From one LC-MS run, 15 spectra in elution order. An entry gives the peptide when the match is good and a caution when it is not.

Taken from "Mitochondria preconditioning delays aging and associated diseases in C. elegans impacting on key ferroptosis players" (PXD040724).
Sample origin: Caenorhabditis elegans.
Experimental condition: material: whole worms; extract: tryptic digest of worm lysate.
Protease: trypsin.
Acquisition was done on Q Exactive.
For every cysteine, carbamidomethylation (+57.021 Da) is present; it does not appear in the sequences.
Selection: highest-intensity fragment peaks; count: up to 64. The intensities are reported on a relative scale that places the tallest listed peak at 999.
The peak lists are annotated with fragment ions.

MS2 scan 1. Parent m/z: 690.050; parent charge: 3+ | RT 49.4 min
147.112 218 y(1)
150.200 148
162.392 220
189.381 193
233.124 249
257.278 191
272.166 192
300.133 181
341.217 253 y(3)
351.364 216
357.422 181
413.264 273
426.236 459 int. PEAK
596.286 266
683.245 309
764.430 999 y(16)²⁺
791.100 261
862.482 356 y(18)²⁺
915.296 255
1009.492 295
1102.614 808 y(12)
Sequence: ASGQPVPEAKPAPSAAPVAPPK selected as M+1
Match probability: 0.60

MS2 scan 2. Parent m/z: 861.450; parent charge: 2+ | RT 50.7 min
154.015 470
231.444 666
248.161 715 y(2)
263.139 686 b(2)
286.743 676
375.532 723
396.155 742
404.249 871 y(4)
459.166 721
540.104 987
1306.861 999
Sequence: YVITHDKTFPDGVTK selected as M+1
Match probability: 0.60

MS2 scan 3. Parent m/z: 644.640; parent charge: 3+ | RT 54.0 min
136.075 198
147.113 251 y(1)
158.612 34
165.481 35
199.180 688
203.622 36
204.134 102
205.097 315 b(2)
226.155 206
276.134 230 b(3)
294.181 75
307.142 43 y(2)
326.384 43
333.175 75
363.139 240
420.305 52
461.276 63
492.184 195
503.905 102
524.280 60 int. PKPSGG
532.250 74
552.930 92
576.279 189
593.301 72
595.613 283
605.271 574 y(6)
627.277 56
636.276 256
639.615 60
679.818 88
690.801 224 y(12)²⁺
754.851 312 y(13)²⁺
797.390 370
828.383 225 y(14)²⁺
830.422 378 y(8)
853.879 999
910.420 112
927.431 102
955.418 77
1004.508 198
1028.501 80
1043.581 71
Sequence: FGAFKENCFPKPSGGCK selected as M+1
Match probability: 0.99
Molecular formula: C86H127N23O24S2
Order not shown by the fragments: F1-G2, E6-F9, P10-K11, P12-G15

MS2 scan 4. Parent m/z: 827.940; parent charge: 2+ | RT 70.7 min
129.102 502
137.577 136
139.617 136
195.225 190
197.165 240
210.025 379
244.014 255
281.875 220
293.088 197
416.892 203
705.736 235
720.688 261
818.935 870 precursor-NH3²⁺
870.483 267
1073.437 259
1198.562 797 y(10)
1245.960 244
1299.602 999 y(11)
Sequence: KLLTGGYFYGEHLR selected as M+1
Match probability: 0.60

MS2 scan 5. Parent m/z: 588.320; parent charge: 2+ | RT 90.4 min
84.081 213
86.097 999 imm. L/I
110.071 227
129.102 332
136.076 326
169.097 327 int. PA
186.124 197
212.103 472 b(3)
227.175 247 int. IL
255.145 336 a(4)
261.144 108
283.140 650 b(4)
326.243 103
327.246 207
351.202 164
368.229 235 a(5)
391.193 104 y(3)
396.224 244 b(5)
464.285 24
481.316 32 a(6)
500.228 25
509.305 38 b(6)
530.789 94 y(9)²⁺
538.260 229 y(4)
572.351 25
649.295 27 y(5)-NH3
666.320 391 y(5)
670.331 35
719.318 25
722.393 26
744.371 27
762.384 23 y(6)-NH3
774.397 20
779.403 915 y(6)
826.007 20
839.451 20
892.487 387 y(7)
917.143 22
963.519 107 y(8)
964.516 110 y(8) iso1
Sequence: GGPAILQFSER selected as M+1
Match probability: 0.90
Molecular formula: C52H83N15O16
Order not shown by the fragments: S9-R11

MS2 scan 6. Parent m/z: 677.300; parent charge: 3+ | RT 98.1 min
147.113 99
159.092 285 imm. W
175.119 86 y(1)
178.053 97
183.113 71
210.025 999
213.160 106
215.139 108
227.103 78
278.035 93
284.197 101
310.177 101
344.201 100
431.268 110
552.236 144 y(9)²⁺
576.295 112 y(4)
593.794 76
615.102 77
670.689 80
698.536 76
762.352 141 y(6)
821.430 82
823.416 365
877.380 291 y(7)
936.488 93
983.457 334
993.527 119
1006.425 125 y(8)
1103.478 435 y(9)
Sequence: VSYYADNIPEDGEWNTR selected as M+1
Match probability: 0.55
Other contenders: VSYYADN(deam)IPEDGEWNTR (confidence 0.30)

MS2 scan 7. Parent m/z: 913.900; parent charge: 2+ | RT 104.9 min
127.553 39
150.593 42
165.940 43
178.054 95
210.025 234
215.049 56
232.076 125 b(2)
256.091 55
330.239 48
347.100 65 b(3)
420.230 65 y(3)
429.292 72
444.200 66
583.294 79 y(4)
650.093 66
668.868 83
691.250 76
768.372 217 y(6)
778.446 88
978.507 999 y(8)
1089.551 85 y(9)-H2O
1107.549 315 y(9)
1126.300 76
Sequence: ACDEGWEPIGQYCIK selected as M+1
Match probability: 0.99
Molecular formula: C79H116N20O26S2
Order not shown by the fragments: A1-C2, E4-W6, P8-I9, G10-Q11, C13-K15

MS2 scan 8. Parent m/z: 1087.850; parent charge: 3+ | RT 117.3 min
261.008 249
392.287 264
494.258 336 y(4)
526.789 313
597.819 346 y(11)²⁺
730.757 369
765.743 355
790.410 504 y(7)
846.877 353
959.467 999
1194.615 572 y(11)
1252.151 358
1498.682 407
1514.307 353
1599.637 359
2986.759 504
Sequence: WIREEYGNYFSIGCAGYPLGHPQAPSYK selected as M+1
Match probability: 0.55

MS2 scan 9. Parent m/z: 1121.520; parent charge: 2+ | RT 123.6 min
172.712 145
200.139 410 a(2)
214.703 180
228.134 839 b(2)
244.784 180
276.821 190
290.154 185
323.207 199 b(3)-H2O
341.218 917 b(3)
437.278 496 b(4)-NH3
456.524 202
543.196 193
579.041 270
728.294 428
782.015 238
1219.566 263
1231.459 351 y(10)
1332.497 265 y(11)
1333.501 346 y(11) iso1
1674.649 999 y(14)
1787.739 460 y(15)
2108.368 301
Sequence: QVLIINDLTSDDADEYTCR selected as M+1
Match probability: 0.90
Molecular formula: C93H149N25O37S
Order not shown by the fragments: Q1-V2, N6-L8, S10-R19

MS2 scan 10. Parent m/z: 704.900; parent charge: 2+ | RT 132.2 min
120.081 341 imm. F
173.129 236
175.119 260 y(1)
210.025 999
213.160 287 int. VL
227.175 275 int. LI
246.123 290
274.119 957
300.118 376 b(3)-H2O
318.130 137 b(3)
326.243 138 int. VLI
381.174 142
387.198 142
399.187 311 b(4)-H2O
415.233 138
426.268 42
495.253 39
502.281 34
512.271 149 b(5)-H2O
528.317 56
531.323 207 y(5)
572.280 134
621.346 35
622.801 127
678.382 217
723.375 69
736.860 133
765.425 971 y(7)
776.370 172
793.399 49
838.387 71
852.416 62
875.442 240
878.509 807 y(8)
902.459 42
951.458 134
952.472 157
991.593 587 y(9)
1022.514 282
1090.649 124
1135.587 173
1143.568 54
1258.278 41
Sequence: ESTVLISFGSVIR selected as M+1
Match probability: 0.99
Molecular formula: C63H106N16O20
Order not shown by the fragments: E1-T3, S7-F8, G9-I12

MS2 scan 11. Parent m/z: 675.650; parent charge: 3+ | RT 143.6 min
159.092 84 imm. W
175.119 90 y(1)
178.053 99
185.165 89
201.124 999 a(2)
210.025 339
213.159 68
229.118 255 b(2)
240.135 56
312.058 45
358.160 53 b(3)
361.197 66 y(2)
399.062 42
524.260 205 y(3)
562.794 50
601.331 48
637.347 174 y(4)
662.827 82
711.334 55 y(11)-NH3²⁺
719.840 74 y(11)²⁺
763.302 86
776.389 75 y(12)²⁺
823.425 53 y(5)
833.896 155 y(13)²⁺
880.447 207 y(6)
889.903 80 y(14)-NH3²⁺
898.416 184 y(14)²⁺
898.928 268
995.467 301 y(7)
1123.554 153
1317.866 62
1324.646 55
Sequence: DLEDLDAEKDGWLYWR selected as M+1
Match probability: 0.99
Molecular formula: C92H130N22O30
Order not shown by the fragments: D1-L2, D6-K9

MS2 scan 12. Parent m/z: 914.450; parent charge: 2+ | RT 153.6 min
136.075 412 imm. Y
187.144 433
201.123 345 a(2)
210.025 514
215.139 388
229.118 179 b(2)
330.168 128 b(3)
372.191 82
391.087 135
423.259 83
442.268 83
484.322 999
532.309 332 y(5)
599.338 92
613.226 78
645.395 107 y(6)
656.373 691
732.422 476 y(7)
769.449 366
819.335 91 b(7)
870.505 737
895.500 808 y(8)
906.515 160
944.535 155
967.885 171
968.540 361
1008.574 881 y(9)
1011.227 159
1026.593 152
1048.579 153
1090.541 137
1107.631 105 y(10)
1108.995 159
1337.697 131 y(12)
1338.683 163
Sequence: DLTCDDVIYSLGQSLK selected as M+1
Match probability: 0.99
Molecular formula: C78H127N19O29S
Order not shown by the fragments: D1-L2, G12-K16

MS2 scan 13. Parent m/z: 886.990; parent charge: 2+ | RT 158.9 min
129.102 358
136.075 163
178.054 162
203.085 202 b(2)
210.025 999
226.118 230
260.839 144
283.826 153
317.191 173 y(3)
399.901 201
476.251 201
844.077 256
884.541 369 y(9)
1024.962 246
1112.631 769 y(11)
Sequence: AMLTSGVDLGNVLAIAAR selected as M+1
Match probability: 0.60

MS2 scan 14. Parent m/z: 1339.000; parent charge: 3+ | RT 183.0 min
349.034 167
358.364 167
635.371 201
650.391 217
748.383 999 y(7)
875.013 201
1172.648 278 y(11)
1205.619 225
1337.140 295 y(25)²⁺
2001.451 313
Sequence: SPTDLLNALSETVGPDTTAPHFAYIDDPITIPSTQSTK selected as M+1
Match probability: 0.45
Other contenders: SPTDLLN(deam)ALSETVGPDTTAPHFAYIDDPITIPSTQSTK (confidence 0.15)

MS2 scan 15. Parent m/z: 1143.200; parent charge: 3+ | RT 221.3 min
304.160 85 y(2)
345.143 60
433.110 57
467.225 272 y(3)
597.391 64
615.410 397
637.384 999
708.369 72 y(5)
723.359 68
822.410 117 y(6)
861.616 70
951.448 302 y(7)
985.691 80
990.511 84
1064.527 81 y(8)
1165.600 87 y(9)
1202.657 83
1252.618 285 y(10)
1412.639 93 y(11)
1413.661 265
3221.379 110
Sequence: SFTDTEVSELLSGADMFALCSTLENQLYER selected as M+1
Match probability: 0.90
Molecular formula: C147H228N36O54S2
Order not shown by the fragments: S1-L19, Q26-L27, E29-R30